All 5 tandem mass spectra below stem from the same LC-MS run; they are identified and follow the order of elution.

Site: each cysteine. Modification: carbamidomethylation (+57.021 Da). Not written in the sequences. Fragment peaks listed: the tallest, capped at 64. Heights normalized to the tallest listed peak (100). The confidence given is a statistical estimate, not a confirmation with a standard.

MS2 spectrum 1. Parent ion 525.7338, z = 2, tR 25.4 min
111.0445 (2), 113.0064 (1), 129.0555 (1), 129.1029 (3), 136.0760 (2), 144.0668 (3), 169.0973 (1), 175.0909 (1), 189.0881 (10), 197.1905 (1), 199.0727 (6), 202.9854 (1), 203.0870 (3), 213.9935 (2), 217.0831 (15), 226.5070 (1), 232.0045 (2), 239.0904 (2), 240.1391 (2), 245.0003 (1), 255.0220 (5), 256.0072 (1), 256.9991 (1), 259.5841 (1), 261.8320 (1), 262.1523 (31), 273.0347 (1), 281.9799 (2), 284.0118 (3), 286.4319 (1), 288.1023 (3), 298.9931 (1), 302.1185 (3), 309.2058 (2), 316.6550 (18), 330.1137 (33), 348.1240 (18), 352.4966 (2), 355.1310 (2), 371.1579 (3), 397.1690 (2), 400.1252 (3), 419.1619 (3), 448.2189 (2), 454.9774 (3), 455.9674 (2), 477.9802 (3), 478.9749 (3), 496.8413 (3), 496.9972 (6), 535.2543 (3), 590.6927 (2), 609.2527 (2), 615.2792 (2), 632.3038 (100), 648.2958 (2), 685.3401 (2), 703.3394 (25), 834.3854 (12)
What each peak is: 262.1523 [y2+]; 448.2189 [y4+]; 535.2543 [y5+]; 632.3038 [y6+]; 316.6550 [y6++]; 703.3394 [y7+]; 834.3854 [y8+]; 217.0831 [b2+]; 348.1240 [b3+]; 419.1619 [b4+]; 615.2792 [y6-NH3+]; 199.0727 [b2-H2O+]; 330.1137 [b3-H2O+]; 189.0881 [a2+]; 169.0973 [int. AP]; 175.0909 [int. MA-CO]; 203.0870 [int. MA]; 371.1579 [int. PSAD]
Matches:
* DTMAPSADSR, probability 99%
PTMs: none; Theoretical neutral mass: 1049.4448 Da; Measured neutral mass: 1049.453 Da; Order not fixed by the main ion series: D1-T2, A7-D8, S9-R10

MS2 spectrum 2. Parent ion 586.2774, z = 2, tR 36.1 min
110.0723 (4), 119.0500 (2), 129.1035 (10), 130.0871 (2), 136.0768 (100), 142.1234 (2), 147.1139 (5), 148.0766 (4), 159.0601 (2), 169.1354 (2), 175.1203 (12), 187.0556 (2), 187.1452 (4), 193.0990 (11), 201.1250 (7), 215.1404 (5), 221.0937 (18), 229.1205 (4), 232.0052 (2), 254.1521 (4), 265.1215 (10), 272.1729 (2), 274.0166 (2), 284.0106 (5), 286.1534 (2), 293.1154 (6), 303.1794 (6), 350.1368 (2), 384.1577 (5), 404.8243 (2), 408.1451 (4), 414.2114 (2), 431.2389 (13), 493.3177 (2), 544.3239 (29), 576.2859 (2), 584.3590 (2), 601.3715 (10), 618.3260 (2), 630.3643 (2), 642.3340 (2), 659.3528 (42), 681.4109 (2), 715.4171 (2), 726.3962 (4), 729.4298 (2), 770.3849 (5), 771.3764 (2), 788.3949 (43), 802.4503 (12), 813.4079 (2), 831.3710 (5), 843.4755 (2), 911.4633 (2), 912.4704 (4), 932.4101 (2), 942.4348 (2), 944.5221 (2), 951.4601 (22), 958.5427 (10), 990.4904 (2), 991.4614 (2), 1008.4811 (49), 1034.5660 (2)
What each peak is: 175.1203 [y1+]; 303.1794 [y2+]; 431.2389 [y3+]; 544.3239 [y4+]; 659.3528 [y5+]; 788.3949 [y6+]; 951.4601 [y7+]; 1008.4811 [y8+]; 221.0937 [b2+]; 384.1577 [b3+]; 286.1534 [y2-NH3+]; 414.2114 [y3-NH3+]; 770.3849 [y6-H2O+]; 991.4614 [y8-NH3+]; 193.0990 [a2+]; 201.1250 [int. DL-CO]; 229.1205 [int. DL]; 265.1215 [int. YE-CO]; 293.1154 [int. YE]; 350.1368 [int. GYE]; 408.1451 [int. YED]; 136.0768 [Imm-Y]
Matches:
* YGYEDLQQR, probability 99%
PTMs: none; Theoretical neutral mass: 1170.5306 Da; Measured neutral mass: 1170.540 Da; Order not fixed by the main ion series: none

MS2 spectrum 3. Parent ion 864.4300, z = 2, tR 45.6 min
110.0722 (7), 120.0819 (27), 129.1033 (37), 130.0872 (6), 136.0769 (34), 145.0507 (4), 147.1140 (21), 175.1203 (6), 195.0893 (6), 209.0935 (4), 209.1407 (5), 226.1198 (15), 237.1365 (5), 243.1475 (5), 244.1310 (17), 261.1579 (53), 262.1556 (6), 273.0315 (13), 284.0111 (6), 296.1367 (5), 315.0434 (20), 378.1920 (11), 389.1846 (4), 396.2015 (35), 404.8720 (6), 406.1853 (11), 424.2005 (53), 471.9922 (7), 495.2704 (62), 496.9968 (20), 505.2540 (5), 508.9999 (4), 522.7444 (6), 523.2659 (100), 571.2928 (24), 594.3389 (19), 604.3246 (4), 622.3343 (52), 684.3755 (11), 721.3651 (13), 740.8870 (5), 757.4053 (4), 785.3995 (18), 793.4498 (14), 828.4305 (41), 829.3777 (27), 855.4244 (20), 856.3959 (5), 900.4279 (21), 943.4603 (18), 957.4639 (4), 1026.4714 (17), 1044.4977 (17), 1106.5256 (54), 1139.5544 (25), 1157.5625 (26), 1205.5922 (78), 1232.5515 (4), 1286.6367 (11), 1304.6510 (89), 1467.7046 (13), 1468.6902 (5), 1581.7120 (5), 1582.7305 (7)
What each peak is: 147.1140 [y1+]; 261.1579 [y2+]; 571.2928 [y4+]; 684.3755 [y5+]; 828.4305 [y7+]; 943.4603 [y8+]; 1106.5256 [y9+]; 1205.5922 [y10+]; 721.3651 [y12++]; 424.2005 [b5+]; 523.2659 [b6+]; 622.3343 [b7+]; 785.3995 [b8+]; 900.4279 [b9+]; 522.7444 [b11++]; 1157.5625 [b12+]; 1467.7046 [b14+]; 129.1033 [y1-H2O+]; 130.0872 [y1-NH3+]; 243.1475 [y2-H2O+]; 244.1310 [y2-NH3+]; 406.1853 [b5-H2O+]; 505.2540 [b6-H2O+]; 604.3246 [b7-H2O+]; 1026.4714 [b11-H2O+]; 1139.5544 [b12-H2O+]; 1286.6367 [b13-H2O+]; 396.2015 [a5+]; 495.2704 [a6+]; 594.3389 [a7+]; 757.4053 [a8+]; 855.4244 [precursor-H2O++]; 195.0893 [int. GH]; 209.1407 [int. HV-CO]; 237.1365 [int. HV]; 296.1367 [int. TGH]; 110.0722 [Imm-H]; 120.0819 [Imm-F]; 136.0769 [Imm-Y]
Matches:
* AGTGHVVYN(+0.98)GSLFYNK, probability 99%
PTMs: deamidation on N9; Theoretical neutral mass: 1726.8315 Da; Measured neutral mass: 1726.845 Da; Order not fixed by the main ion series: A1-G4, G10-S11, F13-Y14

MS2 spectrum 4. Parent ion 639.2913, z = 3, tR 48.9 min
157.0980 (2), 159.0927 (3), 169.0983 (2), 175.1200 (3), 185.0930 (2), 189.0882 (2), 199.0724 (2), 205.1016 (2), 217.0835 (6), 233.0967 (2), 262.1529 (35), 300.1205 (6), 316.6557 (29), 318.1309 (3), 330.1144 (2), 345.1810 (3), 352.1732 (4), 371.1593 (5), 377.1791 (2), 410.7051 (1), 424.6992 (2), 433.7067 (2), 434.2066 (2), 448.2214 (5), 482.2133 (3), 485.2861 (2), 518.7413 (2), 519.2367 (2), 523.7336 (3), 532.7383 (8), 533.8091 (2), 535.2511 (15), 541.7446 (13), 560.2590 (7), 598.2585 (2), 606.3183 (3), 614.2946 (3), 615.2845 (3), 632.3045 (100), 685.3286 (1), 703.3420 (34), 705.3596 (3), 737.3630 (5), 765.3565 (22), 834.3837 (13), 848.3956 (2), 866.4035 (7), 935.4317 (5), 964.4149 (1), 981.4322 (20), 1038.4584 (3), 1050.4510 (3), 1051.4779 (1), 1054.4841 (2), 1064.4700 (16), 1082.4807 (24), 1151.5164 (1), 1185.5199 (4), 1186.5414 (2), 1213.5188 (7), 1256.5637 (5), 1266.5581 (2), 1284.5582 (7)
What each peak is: 175.1200 [y1+]; 262.1529 [y2+]; 377.1791 [y3+]; 448.2214 [y4+]; 535.2511 [y5+]; 632.3045 [y6+]; 316.6557 [y6++]; 703.3420 [y7+]; 352.1732 [y7++]; 834.3837 [y8+]; 935.4317 [y9+]; 1050.4510 [y10+]; 1151.5164 [y11+]; 765.3565 [b6+]; 866.4035 [b7+]; 433.7067 [b7++]; 981.4322 [b8+]; 1082.4807 [b9+]; 541.7446 [b9++]; 1213.5188 [b10+]; 1284.5582 [b11+]; 614.2946 [y6-H2O+]; 685.3286 [y7-H2O+]; 848.3956 [b7-H2O+]; 424.6992 [b7-H2O++]; 482.2133 [b8-H2O++]; 1064.4700 [b9-H2O+]; 532.7383 [b9-H2O++]; 598.2585 [b10-H2O++]; 1266.5581 [b11-H2O+]; 737.3630 [a6+]; 1054.4841 [a9+]; 1185.5199 [a10+]; 1256.5637 [a11+]; 157.0980 [int. PS-CO]; 169.0983 [int. AP]; 185.0930 [int. PS]; 189.0882 [int. TD-CO]; 199.0724 [int. TD-H2O]; 205.1016 [int. MT-CO]; 217.0835 [int. TD]; 233.0967 [int. MT]; 318.1309 [int. WM]; 371.1593 [int. PSAD]; 159.0927 [Imm-W]; 434.2066 [b7++ isotope]
Matches:
* RFGSWMTDTMAPSADSR, probability 99%
PTMs: none; Theoretical neutral mass: 1914.8353 Da; Measured neutral mass: 1914.852 Da; Order not fixed by the main ion series: R1-M6

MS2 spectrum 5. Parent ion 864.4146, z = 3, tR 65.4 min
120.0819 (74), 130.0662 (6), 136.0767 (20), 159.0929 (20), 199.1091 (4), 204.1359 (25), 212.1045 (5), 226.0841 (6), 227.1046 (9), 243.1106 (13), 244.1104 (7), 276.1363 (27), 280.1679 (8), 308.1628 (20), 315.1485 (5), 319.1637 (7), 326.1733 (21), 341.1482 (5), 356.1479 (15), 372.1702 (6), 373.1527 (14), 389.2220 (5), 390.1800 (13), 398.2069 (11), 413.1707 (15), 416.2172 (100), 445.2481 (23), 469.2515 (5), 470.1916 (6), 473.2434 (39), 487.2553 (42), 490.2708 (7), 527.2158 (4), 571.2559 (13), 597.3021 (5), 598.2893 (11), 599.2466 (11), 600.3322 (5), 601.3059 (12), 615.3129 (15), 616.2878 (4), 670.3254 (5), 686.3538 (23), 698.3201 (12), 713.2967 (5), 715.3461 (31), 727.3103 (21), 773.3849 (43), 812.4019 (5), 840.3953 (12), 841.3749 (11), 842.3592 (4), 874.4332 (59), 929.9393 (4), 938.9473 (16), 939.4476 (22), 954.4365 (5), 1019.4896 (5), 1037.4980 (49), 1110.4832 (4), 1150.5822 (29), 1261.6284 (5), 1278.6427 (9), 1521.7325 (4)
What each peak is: 204.1359 [y2+]; 319.1637 [y3+]; 416.2172 [y4+]; 487.2553 [y5+]; 615.3129 [y6+]; 308.1628 [y6++]; 686.3538 [y7+]; 773.3849 [y8+]; 874.4332 [y9+]; 1037.4980 [y10+]; 1150.5822 [y11+]; 1278.6427 [y12+]; 1521.7325 [y14+]; 938.9473 [y17++]; 326.1733 [b3+]; 473.2434 [b4+]; 601.3059 [b5+]; 715.3461 [b6+]; 812.4019 [b7+]; 398.2069 [y4-H2O+]; 597.3021 [y6-H2O+]; 598.2893 [y6-NH3+]; 1019.4896 [y10-H2O+]; 929.9393 [y17-H2O++]; 698.3201 [b6-NH3+]; 1110.4832 [b10-NH3+]; 445.2481 [a4+]; 199.1091 [int. PE-CO]; 212.1045 [int. NP]; 227.1046 [int. PE]; 243.1106 [int. QN]; 244.1104 [int. GW]; 276.1363 [int. FQ]; 315.1485 [int. WQ]; 341.1482 [int. NPE]; 356.1479 [int. PEE]; 372.1702 [int. GWQ]; 373.1527 [int. EGW]; 389.2220 [int. LFQ]; 390.1800 [int. FQN]; 413.1707 [int. PEEG]; 470.1916 [int. NPEE]; 490.2708 [int. TLFQ]; 599.2466 [int. PEEGW]; 727.3103 [int. PEEGWQ]; 120.0819 [Imm-F]; 136.0767 [Imm-Y]; 159.0929 [Imm-W]; 939.4476 [y17++ isotope]
Matches:
* (-17.03)-QTLFQNPEEGWQLYTSAQAPDGK, probability 99%
PTMs: cyclisation to pyroglutamate on the N-terminus; Theoretical neutral mass: 2590.1976 Da; Measured neutral mass: 2590.222 Da; Order not fixed by the main ion series: Q1-L3, G10-W11, G22-K23

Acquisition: Organism: Homo sapiens. MS/MS fragmentation: HCD.